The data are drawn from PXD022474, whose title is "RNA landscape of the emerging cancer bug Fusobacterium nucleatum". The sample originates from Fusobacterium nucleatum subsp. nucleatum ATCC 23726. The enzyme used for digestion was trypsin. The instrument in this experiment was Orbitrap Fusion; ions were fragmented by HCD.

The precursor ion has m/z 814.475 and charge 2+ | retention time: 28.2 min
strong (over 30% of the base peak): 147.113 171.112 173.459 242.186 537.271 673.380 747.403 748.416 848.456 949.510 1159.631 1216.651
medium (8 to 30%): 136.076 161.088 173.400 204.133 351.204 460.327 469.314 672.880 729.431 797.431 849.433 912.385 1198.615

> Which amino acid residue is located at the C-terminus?
Lysine, written K.

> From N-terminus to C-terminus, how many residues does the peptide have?
Peptide length = 16 residues.

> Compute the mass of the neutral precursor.
A neutral mass of 1626.935 Da follows from (m/z − 1.00728) × 2.

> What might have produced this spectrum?
VAIKGPITTPIGEGFK
Reliability: 0.99

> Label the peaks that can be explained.
  747.403 y7
  1216.651 y12
  1159.631 y11
  242.186 int. IK
  537.271 y5
  949.510 y9
  171.112 b2
  673.380 y13^2 iso1
  147.113 y1
  848.456 y8
  672.880 y13^2
  729.431 y14^2
  351.204 y3
  469.314 b5

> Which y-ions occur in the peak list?
y1, y3, y5, y7, y8, y9, y11, y12, y13 and y14.